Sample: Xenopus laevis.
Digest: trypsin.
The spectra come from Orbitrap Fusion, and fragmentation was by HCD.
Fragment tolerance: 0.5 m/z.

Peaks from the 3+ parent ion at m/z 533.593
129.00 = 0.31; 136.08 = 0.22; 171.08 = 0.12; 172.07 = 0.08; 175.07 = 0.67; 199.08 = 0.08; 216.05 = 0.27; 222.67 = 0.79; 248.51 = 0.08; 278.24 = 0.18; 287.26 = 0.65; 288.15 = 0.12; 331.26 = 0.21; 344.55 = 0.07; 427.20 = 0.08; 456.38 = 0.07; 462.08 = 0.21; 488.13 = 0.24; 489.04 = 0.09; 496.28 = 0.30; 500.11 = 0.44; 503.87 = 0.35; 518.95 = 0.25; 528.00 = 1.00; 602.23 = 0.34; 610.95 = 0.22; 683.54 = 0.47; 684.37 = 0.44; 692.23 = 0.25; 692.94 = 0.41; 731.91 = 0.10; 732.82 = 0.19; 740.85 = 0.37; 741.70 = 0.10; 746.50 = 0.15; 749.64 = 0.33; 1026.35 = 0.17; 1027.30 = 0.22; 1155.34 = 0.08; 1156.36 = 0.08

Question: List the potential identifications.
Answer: TNYNDRFDEIRR
Confidence: high

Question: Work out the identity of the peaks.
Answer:
immonium Y	136.08
y1	175.07
b2-NH3	199.08
b2	216.05
y3 2+	222.67
y4 2+	287.26
y2	331.26
y5 2+	344.55
y3-NH3	427.20
b7 2+	456.38
y10 3+	462.08
y7 2+	496.28
y11 3+	500.11
parent-H2O 3+	528.00
y9 2+	610.95
y10 2+	692.23
y11 2+	749.64
b8	1026.35
b9	1155.34

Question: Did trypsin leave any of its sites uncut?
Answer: Cleavage did not occur after R6 and R11; the total is 2.

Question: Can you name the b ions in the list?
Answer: b2, b7, b8 and b9.